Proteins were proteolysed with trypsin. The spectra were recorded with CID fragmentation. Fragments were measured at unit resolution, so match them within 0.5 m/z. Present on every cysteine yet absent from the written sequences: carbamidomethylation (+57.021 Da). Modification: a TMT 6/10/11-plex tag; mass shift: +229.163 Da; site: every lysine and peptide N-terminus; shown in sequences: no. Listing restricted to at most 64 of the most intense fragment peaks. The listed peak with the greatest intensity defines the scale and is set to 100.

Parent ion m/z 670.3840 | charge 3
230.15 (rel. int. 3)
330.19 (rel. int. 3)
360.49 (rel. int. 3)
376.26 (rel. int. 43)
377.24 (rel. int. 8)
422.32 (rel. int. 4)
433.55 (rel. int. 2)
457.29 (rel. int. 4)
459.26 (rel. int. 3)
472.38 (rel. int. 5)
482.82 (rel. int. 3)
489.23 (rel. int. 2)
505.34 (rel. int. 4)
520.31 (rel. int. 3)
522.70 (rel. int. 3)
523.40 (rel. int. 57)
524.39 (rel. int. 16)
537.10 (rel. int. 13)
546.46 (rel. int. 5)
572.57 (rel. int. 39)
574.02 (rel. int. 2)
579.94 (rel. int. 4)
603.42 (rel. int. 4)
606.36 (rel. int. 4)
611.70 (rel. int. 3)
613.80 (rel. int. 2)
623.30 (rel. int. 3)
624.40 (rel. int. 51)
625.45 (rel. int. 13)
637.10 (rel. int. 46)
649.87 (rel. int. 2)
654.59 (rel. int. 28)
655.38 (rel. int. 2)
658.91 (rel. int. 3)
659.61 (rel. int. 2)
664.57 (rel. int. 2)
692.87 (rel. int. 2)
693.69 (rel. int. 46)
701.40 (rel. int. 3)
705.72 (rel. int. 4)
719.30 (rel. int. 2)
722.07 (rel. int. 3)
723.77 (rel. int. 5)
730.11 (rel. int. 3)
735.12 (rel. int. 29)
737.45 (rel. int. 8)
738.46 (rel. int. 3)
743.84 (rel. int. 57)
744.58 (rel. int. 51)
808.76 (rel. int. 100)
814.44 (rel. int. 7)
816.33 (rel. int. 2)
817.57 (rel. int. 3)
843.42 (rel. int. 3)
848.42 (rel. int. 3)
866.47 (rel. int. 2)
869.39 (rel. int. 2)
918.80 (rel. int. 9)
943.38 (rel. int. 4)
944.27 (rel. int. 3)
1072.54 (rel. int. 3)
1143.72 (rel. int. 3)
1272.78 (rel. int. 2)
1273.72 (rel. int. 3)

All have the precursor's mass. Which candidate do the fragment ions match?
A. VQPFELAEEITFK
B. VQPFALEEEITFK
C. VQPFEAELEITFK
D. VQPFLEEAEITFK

Select D (VQPFLEEAEITFK). For the b and y ions, the match counts are 12 for A, 11 for B, 11 for C and 14 for D.

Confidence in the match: confident, 99%
Identified fragments:
b12-H2O++	808.76
b11++	743.84
y2	523.40
y3	624.40
b9++	637.10
b10++	693.69
y1	376.26
b8++	572.57
b11-H2O++	735.12
y9++	654.59
y2 isotope	524.39
b7++	537.10
y3 isotope	625.45
y1 isotope	377.24
y4	737.45
b5	814.44
b6++	472.38
b2	457.29
y3-H2O	606.36
y2-H2O	505.34
y4 isotope	738.46
b7	1072.54
b4	701.40
b12++	817.57
b8	1143.72
y5-H2O	848.42
b9	1272.78
y5	866.47